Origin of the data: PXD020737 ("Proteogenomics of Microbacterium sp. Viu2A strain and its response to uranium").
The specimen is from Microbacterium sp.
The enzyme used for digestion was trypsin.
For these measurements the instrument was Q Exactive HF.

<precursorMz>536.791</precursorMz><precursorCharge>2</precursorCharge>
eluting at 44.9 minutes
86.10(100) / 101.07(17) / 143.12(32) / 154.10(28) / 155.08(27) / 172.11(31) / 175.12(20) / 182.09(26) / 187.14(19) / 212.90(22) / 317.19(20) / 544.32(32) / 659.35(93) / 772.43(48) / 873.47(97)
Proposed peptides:
1. QATIDNLAAR (near certain, 99%)
Formula: C44H77N15O16
Protein: Carbamoyl phosphate synthase small chain (carA, A0A4Y4B5E5)
Precursor neutral mass: 1071.567 Da
Stretches of unproven order: Q1-A2, N6-L7
Labelled peaks:
m/z 86.10: imm. L/I
m/z 101.07: a1
m/z 172.11: a2
m/z 175.12: y1
m/z 182.09: b2-H2O
m/z 317.19: y3
m/z 544.32: y5
m/z 659.35: y6
m/z 772.43: y7
m/z 873.47: y8